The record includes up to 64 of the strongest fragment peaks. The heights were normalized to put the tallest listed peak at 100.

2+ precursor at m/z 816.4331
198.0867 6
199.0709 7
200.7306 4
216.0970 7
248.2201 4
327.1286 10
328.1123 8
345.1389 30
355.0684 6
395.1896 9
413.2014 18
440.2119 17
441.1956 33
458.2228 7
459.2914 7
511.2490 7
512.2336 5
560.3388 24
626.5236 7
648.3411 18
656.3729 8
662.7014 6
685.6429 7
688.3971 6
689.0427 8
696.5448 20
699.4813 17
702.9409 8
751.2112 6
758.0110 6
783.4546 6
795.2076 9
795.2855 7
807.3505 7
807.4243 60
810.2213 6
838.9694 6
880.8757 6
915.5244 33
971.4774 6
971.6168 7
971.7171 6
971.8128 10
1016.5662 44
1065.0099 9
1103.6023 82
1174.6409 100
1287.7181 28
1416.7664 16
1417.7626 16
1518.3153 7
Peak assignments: 459.2914 = y(4)+; 560.3388 = y(5)+ +T; 688.3971 = y(6)+ +Q; 915.5244 = y(8)+ +NL; 1016.5662 = y(9)+ +T; 1103.6023 = y(10)+ +S; 1174.6409 = y(11)+ +A; 1287.7181 = y(12)+ +I; 1416.7664 = y(13)+ +E; 216.0970 = b(2)+ +QS; 345.1389 = b(3)+ +E; 458.2228 = b(4)+ +I; 198.0867 = b(2)-H2O+; 199.0709 = b(2)-NH3+; 327.1286 = b(3)-H2O+; 328.1123 = b(3)-NH3+; 440.2119 = b(4)-H2O+; 441.1956 = b(4)-NH3+; 511.2490 = b(5)-H2O+; 512.2336 = b(5)-NH3+; 807.4243 = prec-H2O++; 1417.7626 = y(13)+ 13C
Proposed peptides:
* QSEIASTNLQTQAIK: 99%
Modifications: none; Mass error: -0.6 ppm; Intensity explained: 69%; Observed mass: 1630.852 Da; Order taken from the database: Q1-S2, N8-L9, Q12-K15

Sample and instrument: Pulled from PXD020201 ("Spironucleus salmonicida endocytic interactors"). Sampled organism(s): Spironucleus salmonicida. Cleavage enzyme: trypsin. Acquisition was done on Orbitrap Fusion Lumos.